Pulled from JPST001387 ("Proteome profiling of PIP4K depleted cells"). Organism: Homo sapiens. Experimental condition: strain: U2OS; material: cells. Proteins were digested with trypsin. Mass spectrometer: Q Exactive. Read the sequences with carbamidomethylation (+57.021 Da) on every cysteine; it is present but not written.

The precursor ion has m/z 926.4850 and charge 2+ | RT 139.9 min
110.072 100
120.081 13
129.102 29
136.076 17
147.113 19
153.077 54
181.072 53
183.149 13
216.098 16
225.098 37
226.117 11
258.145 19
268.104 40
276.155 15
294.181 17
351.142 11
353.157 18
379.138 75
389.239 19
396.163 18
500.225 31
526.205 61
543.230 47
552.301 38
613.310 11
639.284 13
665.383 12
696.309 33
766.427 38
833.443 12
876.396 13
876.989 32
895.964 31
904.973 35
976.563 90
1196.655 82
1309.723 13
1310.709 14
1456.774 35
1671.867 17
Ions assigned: y1+ +K at 147.113; y2+ +E at 276.155; y3+ +L at 389.239; y4+ +Y at 552.301; y5+ +L at 665.383; y6+ +T at 766.427; y8+ +PI at 976.563; y10+ +GY at 1196.655; y11+ +I at 1309.723; y14+ +SQF at 1671.867; b1+ +[+43.0058]-H at 181.072; b2+ +S at 268.104; b3+ +Q at 396.163; b4+ +F at 543.230; b7+ +IGY at 876.396; y1-H2O+ at 129.102; y2-H2O+ at 258.145; b3-NH3+ at 379.138; b4-NH3+ at 526.205; b5-NH3+ at 639.284; b6-NH3+ at 696.309; a1+ at 153.077; SQ internal at 216.098; Imm-H at 110.072; Imm-F at 120.081; Imm-Y at 136.076
Matches:
  [+43.0058]-HSQFIGYPITLYLEK	about even
  [+43.0058]-HSQFLGYPITLYLEK	about even
Mass alone cannot separate the I and L versions.
Precursor neutral mass: 1850.955 Da